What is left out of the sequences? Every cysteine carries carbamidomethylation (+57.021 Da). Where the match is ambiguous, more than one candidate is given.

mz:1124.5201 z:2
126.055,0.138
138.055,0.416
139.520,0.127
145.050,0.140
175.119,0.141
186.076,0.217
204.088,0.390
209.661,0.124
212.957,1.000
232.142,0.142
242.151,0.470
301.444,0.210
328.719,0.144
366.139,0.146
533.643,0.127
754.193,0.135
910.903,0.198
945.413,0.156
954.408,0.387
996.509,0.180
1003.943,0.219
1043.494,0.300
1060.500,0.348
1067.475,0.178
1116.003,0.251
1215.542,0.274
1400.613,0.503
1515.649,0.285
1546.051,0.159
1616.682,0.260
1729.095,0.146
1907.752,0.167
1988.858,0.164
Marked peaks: 1043.494: y9, 1215.542: y11 +GD, 1400.613: y14 +GGA, 1515.649: y15 +D, 1616.682: y16 +T, 910.903: y18^2 +GF, 954.408: y19^2 +S, 1003.943: y20^2 +V, 242.151: b2 +LQ, 1988.858: b20, 945.413: b10-17, 1116.003: precursor-17^2
Peptide: LQVSGFTDGGAGDCLSGHNDLK (prob. 0.90)
Mods: only the fixed ones; Mass error: +1.4 ppm; Explained intensity: 42%; Cleavages seen: 9 of 21; Protein's organism: Danio rerio

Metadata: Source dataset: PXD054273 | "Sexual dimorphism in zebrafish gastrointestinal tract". Species of origin: Danio rerio. Label-free proteomics of the zebrafish gastrointestinal tract to identify proteins underlying sexual dimorphism in digestion, absorption and drug metabolism. Recorded for this sample: material: gastrointestinal tract. The peptides result from digestion with trypsin. The spectra come from Q Exactive HF, and fragmentation was by HCD.